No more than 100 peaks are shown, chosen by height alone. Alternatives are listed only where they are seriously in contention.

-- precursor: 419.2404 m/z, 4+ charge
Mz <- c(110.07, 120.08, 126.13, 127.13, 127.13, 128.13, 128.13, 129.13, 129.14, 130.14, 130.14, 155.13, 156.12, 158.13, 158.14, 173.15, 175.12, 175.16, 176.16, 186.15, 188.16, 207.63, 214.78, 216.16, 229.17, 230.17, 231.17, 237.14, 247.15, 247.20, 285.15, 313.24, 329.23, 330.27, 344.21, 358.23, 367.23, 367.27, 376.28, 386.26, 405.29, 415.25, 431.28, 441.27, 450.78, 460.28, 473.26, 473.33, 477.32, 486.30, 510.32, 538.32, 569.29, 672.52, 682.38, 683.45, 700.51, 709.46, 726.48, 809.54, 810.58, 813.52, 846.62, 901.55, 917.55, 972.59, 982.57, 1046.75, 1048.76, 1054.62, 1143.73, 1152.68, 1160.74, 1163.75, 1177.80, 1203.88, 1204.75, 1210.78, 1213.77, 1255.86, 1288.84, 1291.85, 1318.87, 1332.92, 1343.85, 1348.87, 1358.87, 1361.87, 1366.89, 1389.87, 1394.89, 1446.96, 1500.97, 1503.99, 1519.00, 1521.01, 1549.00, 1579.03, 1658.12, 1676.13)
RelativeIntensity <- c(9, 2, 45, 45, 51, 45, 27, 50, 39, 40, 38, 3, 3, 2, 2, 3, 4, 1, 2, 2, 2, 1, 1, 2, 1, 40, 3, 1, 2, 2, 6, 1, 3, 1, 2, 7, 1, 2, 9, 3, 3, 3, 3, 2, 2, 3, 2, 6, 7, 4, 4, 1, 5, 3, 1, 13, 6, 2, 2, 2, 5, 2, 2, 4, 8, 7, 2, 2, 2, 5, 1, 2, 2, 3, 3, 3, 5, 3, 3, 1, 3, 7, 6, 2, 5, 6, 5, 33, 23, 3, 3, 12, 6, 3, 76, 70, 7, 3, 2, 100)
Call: [TMT6plex]-QTPM[Oxidation]ASSPRPK[TMT6plex] (90%)
PTMs: a TMT 6/10/11-plex tag on the N-terminus, oxidation on M4 and a TMT 6/10/11-plex tag on K11
Formula: C66[13C]8H126N18[15N]2O21S
Precursor mass error: -0.7 ppm
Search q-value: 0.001
Source protein: Heterochromatin protein 1-binding protein 3 (HP1BP3, Q5SSJ5)
Position in protein: 150-160
Protein's organism: Homo sapiens
Peak assignments: 126.13 reporter, 127.13 reporter, 127.13 reporter, 128.13 reporter, 128.13 reporter, 129.13 reporter, 129.14 reporter, 130.14 reporter, 130.14 reporter, 230.17 whole tag, 231.17 whole tag isotope, 358.23 b1, 376.28 y1, 431.28 a2, 441.27 b2-H2O, 450.78 y6^2+, 473.33 y2, 486.30 y7^2+, 538.32 b3-H2O, 709.46 y4-NH3, 726.48 y4, 813.52 y5, 1054.62 y8-CH4SO

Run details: Sample organism: Homo sapiens. The sample: strain: iPSC line with NKX2-1 GFP and SFTPC tdTomato reporters; material: iPSC-derived alveolar epithelial type 2 cells; genotype: doxycycline-inducible KRAS G12D in AAVS1; extract: whole proteome; tmt mix: doxycycline vs vehicle. Proteolysis was carried out with trypsin. The instrument was Q Exactive HF-X. Fragment m/z values are singly charged equivalents where a charge could be assigned, and as recorded otherwise.